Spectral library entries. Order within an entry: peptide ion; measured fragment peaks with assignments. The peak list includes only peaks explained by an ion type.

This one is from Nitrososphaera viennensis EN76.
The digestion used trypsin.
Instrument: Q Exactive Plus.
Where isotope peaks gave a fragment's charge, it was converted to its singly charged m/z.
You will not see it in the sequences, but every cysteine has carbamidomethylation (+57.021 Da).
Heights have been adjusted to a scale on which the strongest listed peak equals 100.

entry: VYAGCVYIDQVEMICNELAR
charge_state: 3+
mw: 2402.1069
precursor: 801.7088
peak_mz: [175.119,201.124,229.118,235.144,244.093,246.156,263.139,289.097,357.177,359.242,388.166,488.281,520.240,551.226,602.324,650.296,762.357,813.363,875.439,926.450,1006.482,1041.475,1117.499,1135.526,1169.518,1234.589]
y: [31,3,9,19,27,17,21,9,6,6,5,3,3,9,27,16,100,24,77,9,67,9,5,78,8,15]
ann: ["y1","internal ID-CO","internal ID","a2","internal DQ","y2","b2","internal AGC","internal IDQ","y3","internal ICN","y4","internal YIDQ","b5","y5","b6","y6","b7","y7","b8","y8","b9","y9-H2O","y9","b10","y10"]
Confidence: very strong, 99%